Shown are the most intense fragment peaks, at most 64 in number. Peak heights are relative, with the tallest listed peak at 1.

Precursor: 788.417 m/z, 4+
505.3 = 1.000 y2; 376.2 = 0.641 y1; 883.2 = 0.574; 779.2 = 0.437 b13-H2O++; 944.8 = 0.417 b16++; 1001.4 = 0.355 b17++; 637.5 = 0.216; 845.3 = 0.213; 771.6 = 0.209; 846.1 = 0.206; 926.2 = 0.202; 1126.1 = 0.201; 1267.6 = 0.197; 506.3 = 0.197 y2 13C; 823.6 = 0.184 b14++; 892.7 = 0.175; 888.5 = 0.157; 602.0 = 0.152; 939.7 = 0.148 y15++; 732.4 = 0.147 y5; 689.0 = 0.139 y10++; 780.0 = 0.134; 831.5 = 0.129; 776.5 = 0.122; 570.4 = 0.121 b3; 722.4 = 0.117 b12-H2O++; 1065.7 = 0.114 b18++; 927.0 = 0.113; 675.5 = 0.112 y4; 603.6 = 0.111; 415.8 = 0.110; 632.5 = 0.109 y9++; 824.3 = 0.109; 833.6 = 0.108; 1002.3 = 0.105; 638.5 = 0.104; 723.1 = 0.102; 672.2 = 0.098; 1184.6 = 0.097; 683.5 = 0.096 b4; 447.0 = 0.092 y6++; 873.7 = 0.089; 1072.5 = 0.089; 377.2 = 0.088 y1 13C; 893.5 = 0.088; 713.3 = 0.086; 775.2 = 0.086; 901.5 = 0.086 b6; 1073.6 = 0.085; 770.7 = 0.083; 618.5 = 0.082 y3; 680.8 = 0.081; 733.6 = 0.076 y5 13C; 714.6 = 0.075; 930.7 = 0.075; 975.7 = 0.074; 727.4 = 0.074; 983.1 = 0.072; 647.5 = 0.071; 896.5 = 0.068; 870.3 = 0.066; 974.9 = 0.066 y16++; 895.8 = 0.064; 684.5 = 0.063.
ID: [TMT6plex]-NILIM[Oxidation]AGDEASTIAEIIEEC[Carbamidomethyl]GGLEK[TMT6plex]
Confidence: very strong
Runners-up: -
Modifications: a TMT 6/10/11-plex tag on the N-terminus, oxidation on M5, carbamidomethylation on C20 and a TMT 6/10/11-plex tag on K25
Chemical formula: C129[13C]8H230N30[15N]2O47S2
Explained intensity: 48%
Cleavages seen: 16 of 24
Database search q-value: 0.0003
Species: Homo sapiens
Measured neutral mass: 3149.639 Da
Residues whose order the peaks leave open: N1-L3, M5-A6, G7-E9, S11-A14

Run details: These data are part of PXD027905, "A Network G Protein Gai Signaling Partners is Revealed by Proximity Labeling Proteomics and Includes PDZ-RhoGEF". Source species: Homo sapiens. Proteins were cut into peptides with trypsin. Instrument: Orbitrap Fusion (fragmentation by CID). Fragment m/z values are accurate only to about 0.5.